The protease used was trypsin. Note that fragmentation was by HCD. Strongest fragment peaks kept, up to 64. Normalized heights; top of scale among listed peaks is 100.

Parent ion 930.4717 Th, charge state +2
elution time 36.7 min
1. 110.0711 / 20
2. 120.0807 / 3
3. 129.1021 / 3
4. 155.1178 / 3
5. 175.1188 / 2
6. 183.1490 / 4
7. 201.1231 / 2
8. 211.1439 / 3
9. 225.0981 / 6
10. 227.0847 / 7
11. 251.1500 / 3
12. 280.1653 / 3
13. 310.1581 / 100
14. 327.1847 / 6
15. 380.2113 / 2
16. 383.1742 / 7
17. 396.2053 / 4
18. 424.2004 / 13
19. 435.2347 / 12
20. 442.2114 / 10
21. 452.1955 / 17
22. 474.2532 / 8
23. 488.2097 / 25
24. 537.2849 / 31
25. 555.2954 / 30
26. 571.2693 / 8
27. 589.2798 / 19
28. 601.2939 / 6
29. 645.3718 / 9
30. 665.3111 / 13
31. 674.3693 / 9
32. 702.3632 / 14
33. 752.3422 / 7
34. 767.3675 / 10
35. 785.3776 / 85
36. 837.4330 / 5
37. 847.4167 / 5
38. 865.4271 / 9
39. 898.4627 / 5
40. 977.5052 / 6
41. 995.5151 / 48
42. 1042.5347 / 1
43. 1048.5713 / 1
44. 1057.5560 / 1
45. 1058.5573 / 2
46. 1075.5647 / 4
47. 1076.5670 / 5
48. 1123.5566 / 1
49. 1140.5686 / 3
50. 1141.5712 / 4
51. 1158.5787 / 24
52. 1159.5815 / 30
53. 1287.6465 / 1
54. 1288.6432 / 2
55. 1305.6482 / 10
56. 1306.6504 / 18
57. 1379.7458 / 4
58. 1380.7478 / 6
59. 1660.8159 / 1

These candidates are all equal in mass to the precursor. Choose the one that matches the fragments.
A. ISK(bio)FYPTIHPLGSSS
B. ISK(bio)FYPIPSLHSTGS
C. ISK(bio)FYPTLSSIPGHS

Choice B (ISK(bio)FYPIPSLHSTGS).

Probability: 90%
Matched peaks: 110.07 = imm(H); 120.08 = imm(F); 183.15 = internal-PI-CO; 201.12 = b2; 211.14 = internal-PI; 225.10 = internal-HS; 251.15 = internal-LH; 424.20 = internal-SK(bio)-H2O; 435.23 = internal-PSLH; 442.21 = internal-SK(bio); 488.21 = y5; 537.28 = b3-H2O; 555.30 = b3; 571.27 = internal-SK(bio)F-H2O; 589.28 = internal-SK(bio)F; 601.29 = y6; 645.37 = internal-PIPSLH; 665.31 = internal-K(bio)FY; 674.37 = a4; 702.36 = b4; 752.34 = internal-SK(bio)FY; 767.37 = y8-H2O; 785.38 = y8; 837.43 = a5; 847.42 = b5-H2O; 865.43 = b5; 898.46 = y9; 977.51 = y10-H2O; 995.52 = y10; 1057.56 = b7-H2O; 1075.56 = b7; 1140.57 = y11-H2O; 1141.57 = y11-H2O isotope; 1158.58 = y11; 1159.58 = y11 isotope; 1287.65 = y12-H2O; 1305.65 = y12